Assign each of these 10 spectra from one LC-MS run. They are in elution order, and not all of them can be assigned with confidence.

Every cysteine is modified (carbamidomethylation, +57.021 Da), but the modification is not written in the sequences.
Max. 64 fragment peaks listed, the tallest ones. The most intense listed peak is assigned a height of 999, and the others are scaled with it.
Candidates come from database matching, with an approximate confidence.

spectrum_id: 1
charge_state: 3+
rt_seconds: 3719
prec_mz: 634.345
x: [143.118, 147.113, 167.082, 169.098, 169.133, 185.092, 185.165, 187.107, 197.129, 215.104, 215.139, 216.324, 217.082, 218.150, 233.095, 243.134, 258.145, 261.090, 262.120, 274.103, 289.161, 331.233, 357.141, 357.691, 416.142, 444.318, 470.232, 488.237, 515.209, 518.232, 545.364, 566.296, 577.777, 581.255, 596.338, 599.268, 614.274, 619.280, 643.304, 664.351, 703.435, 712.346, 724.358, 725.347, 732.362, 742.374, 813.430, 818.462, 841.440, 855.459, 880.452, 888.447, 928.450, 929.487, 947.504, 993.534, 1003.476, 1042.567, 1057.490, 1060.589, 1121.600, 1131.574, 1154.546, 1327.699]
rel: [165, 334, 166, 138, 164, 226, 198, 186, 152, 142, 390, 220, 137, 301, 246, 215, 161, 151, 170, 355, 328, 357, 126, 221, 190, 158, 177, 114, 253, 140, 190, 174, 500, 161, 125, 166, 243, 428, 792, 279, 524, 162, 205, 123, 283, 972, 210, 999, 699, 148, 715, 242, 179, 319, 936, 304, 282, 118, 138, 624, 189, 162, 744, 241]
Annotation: 742.374 b6+; 331.233 y3+; 147.113 y1+; 218.150 y2+
Ranking:
1. IIHSQYGSSLRVNDIAK, probability 0.35
2. something unlisted, probability 0.65
Another precursor seems to contribute: VDFNVPVKDGVITNDNR (3+), giving 215.104 b2+; 289.161 y2+; 518.232 y4+; 619.280 y5+; 732.362 y6+; 888.447 y8+; 1003.476 y9+; 1131.574 y10+; 1327.699 y12+

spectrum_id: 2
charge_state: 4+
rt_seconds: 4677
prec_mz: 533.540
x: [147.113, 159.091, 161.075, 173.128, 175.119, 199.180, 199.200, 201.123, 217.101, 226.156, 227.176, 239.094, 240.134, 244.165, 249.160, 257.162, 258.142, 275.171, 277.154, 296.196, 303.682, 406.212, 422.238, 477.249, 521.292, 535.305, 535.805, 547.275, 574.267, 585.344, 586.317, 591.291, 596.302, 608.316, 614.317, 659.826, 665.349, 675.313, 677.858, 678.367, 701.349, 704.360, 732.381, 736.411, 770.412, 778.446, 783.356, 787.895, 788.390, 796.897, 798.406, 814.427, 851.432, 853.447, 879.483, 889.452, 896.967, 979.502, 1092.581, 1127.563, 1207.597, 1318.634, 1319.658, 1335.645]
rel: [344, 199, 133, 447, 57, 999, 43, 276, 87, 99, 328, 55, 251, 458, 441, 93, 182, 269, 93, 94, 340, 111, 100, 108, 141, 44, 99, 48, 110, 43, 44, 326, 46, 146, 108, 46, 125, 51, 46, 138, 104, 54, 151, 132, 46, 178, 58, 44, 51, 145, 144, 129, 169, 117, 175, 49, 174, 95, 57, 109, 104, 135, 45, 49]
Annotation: nothing assigned
Ranking: no reliable match

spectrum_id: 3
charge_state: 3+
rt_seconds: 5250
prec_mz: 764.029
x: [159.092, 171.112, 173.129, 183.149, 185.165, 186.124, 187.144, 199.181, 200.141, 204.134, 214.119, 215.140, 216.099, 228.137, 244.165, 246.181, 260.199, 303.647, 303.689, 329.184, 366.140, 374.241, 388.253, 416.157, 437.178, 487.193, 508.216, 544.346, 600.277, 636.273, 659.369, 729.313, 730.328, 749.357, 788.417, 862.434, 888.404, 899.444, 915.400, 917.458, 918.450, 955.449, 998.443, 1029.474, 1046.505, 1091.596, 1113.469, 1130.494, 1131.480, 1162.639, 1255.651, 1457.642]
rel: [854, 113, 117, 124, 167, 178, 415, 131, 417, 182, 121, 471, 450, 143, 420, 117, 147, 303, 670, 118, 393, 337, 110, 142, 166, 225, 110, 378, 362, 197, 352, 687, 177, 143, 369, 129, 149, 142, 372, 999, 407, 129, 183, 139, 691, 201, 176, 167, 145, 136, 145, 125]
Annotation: nothing assigned
Ranking: none found

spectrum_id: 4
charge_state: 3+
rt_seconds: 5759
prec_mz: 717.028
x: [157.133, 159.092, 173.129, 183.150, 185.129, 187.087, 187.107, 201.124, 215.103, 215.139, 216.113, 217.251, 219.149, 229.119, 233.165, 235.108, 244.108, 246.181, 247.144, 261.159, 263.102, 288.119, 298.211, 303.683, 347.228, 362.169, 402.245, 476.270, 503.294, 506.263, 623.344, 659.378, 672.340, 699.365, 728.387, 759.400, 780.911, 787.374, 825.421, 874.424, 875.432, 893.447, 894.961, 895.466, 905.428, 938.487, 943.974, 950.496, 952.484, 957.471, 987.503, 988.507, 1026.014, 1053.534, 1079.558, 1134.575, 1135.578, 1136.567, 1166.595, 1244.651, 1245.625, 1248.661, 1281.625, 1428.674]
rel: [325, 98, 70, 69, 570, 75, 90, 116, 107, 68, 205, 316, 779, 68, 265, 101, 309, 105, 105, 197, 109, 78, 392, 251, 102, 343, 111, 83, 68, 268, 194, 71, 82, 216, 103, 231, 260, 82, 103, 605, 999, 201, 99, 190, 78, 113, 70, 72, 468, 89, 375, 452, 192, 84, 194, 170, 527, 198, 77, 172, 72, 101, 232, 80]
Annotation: nothing assigned
Ranking: no reliable match
Part of the spectrum fits: AIIFIDEIDAVGR (2+), giving 185.129 b2+; 298.211 b3+; 402.245 y4+; 759.400 y7+; 874.424 y8+; 1134.575 y10+

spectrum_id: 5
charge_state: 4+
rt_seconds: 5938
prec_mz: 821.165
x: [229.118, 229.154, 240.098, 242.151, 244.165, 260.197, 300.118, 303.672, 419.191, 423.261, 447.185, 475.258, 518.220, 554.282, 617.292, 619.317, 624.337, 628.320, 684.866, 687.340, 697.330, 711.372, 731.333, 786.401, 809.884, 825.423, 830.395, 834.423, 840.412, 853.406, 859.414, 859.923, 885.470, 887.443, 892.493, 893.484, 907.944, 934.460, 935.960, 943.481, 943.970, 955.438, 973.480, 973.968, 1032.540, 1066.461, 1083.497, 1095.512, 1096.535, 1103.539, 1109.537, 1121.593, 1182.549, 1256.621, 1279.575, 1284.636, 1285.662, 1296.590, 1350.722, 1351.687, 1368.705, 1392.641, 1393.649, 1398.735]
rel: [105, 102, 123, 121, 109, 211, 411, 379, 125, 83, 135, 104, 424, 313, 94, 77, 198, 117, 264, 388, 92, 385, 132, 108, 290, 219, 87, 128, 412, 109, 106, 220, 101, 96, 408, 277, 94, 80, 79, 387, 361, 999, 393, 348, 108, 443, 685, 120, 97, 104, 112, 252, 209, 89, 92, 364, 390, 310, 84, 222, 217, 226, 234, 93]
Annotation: nothing assigned
Ranking: not identified

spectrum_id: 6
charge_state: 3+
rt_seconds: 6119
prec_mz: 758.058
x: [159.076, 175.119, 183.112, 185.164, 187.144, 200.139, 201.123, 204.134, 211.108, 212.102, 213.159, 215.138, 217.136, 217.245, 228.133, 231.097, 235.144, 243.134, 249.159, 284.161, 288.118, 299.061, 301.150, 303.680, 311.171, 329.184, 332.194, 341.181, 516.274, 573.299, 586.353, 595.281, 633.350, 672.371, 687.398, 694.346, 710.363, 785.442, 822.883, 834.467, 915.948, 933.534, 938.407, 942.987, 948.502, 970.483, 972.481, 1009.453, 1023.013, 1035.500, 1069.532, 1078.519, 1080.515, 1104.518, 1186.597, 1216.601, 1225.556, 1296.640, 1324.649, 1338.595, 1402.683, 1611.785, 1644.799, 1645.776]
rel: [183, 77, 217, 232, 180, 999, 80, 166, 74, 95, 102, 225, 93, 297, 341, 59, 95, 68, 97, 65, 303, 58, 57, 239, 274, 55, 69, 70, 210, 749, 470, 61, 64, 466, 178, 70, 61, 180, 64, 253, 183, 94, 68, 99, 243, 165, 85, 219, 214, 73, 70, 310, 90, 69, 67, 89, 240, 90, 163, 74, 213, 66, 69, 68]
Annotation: nothing assigned
Ranking: no confident match

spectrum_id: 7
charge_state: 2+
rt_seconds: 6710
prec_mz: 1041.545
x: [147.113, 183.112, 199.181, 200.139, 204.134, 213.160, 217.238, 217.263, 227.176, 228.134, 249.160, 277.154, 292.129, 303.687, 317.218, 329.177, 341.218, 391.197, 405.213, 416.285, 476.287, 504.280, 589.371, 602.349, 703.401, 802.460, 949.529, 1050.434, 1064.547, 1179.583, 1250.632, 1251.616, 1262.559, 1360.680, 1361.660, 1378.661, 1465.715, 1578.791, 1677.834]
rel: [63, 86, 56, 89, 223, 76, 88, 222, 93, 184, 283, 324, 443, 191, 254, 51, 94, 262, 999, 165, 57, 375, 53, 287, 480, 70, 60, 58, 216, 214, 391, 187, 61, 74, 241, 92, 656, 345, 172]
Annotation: nothing assigned
Ranking: unidentified

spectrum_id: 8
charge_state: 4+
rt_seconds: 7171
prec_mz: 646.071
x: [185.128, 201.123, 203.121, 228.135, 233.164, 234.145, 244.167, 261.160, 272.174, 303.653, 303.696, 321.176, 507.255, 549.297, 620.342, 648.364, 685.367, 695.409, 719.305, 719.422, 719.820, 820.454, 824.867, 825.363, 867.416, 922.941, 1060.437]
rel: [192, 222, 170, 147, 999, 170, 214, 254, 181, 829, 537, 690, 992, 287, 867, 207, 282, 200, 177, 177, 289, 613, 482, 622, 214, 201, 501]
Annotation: nothing assigned
Ranking: no peptide assigned

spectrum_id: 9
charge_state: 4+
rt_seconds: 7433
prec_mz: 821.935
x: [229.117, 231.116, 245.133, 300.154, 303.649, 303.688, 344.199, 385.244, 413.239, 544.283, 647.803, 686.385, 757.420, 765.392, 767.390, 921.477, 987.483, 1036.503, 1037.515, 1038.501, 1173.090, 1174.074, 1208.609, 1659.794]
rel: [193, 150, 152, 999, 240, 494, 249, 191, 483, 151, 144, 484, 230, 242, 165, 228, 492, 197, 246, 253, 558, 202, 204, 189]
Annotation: nothing assigned
Ranking: unidentified

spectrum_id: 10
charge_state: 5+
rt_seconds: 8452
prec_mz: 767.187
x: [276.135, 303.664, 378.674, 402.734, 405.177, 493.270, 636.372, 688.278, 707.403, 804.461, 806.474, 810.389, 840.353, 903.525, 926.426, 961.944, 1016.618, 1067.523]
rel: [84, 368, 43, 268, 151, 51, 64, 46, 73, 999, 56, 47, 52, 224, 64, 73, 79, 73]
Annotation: nothing assigned
Ranking: no reliable match

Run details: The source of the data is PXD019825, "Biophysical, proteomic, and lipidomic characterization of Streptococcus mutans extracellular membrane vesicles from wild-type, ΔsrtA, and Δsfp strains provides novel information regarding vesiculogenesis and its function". The sample was obtained from Streptococcus mutans serotype C. Experimental condition: material: cytoplasmic membrane; medium: Terleckyj defined medium; genotype: wild type. The sample was digested using trypsin. The experiment used Q Exactive HF as its mass spectrometer.